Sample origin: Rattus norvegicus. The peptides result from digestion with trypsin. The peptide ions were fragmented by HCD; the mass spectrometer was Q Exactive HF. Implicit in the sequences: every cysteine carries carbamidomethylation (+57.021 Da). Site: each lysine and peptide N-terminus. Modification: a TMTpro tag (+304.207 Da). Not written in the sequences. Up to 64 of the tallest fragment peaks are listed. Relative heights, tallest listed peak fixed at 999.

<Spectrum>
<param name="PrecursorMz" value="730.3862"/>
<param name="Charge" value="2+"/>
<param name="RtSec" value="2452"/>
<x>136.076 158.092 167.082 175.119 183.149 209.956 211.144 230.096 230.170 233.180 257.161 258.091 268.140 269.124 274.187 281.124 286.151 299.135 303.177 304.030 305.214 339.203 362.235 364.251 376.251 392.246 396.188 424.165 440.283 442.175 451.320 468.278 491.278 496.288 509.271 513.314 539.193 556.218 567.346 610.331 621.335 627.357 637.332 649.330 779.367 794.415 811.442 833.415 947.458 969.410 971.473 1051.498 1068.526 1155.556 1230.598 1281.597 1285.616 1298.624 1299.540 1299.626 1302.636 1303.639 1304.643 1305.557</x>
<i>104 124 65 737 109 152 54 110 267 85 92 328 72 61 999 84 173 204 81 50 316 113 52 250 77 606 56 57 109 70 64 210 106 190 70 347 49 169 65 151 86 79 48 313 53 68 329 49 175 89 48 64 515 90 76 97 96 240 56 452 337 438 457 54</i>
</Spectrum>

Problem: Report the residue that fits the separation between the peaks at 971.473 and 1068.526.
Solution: A residue mass of 97.053, that of proline (P), matches the observed gap of 97.053.

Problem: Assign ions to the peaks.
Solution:
175.119	y1 +R
303.177	y2 +Q
513.314	y4 +PI
627.357	y5 +N
811.442	y7 +PS
971.473	y8 +C
1068.526	y9 +P
392.246	b1 +S
649.330	b3 +PC
833.415	b5 +PS
947.458	b6 +N
158.092	y1-17
286.151	y2-17
496.288	y4-17
610.331	y5-17
794.415	y7-17
1051.498	y9-17
364.251	a1
621.335	a3
281.124	internal-PSN-18
299.135	internal-PSN
339.203	internal-PIQ
396.188	internal-PSNP
442.175	internal-PCPS
509.271	internal-PSNPI
556.218	internal-PCPSN
637.332	internal-PSNPIQ
305.214	whole tag

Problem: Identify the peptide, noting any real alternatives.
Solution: SPCPSNPIQR
Reliability: very high, 99%

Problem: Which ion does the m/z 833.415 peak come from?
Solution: The ion at m/z 833.415 is b5, corresponding to the first 5 residues (SPCPS), charge 1+.

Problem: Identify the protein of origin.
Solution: Hydroxyacid-oxoacid transhydrogenase, mitochondrial (Adhfe1, Q4QQW3), residues 260 to 269.

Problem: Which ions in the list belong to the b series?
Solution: b1, b3, b5 and b6.

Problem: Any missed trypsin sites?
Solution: Zero.